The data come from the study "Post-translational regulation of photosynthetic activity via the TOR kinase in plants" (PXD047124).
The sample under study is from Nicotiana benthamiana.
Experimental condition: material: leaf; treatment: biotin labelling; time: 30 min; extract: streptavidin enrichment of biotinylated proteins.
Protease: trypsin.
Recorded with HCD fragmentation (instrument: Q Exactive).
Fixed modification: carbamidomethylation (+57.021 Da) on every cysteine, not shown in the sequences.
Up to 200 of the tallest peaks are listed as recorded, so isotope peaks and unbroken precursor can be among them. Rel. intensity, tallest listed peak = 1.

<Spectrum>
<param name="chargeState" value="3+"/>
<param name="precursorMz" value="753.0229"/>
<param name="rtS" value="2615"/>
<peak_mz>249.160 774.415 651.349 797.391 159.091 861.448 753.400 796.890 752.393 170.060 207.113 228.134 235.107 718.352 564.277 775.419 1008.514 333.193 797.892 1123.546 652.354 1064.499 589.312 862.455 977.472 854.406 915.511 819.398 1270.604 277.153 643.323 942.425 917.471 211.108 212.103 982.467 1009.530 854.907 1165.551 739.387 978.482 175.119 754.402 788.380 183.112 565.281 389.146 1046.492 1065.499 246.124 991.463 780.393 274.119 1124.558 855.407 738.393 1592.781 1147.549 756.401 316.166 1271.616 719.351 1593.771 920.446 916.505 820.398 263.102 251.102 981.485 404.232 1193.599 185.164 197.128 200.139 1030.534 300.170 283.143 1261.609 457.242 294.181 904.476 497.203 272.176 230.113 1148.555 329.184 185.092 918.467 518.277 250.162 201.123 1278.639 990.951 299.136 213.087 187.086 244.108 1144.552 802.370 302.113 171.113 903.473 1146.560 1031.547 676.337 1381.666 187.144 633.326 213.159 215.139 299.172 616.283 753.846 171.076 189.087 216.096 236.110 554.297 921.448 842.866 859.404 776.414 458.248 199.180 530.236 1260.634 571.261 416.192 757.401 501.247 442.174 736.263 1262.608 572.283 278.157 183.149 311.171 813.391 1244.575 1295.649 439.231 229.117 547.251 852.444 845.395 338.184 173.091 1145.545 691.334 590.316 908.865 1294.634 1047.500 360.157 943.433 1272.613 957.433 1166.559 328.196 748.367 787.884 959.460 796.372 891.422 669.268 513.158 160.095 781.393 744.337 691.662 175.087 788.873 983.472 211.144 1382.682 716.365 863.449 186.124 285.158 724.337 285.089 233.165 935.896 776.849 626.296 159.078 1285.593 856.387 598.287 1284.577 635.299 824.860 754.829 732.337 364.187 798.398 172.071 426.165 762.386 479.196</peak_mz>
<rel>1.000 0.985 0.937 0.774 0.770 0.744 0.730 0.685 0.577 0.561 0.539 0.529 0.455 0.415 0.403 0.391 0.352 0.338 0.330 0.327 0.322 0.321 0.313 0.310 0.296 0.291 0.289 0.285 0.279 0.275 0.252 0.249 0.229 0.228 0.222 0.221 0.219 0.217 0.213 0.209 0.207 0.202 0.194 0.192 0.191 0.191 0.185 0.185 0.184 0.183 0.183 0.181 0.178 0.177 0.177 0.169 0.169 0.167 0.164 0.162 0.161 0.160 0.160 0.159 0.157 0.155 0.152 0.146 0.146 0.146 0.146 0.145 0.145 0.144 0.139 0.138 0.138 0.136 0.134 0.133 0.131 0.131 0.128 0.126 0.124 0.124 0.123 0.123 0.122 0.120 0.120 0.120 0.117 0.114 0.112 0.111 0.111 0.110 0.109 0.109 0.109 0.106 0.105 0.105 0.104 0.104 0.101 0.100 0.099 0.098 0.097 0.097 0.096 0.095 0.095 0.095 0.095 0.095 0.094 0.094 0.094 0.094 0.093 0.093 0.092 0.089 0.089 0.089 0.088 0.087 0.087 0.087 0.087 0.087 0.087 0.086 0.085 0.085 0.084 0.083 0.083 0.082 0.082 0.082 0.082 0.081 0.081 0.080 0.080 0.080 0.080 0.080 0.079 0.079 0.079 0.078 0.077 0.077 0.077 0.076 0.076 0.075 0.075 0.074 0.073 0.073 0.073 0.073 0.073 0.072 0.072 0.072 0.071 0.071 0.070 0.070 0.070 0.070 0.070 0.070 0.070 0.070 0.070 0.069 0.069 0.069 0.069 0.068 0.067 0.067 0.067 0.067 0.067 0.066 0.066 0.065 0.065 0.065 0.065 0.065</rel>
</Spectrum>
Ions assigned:
- y2, 294.181
- y3, 457.242
- y4, 554.297
- y5, 651.349
- y6, 780.393
- y8, 1030.534
- y9, 1193.599
- y10, 1294.634
- y11, 1381.666
- y11²⁺, 691.334
- y12²⁺, 748.367
- y13, 1592.781
- y13²⁺, 796.890
- y14²⁺, 854.406
- y16²⁺, 990.951
- b2, 277.153
- b3, 364.187
- y3-H2O, 439.231
- y6-H2O, 762.386
- y13-H2O²⁺, 787.884
- y13-NH3²⁺, 788.380
- y14-H2O²⁺, 845.395
- b6-H2O, 744.337
- a2, 249.160
- internal-PNS, 299.136
- internal-SWD, 389.146
- imm(W), 159.091
- imm(W) 13C, 160.095
- a2 13C, 250.162
- b2 13C, 278.157
- y5 13C, 652.354
- y6 13C, 781.393
- y13²⁺ 13C, 797.391
- y13²⁺ 13C2, 797.892
- y13²⁺ 13C3, 798.398
- y14²⁺ 13C, 854.907
- y14²⁺ 13C2, 855.407
- y13 13C, 1593.771
Proposed peptides:
- LYSWDPNSTYIHEPPYFK, probability 0.99
Modifications: none
Chemical formula: C109H145N23O30
Calculated mass: 2256.0528 Da
Bond coverage: 14 of 17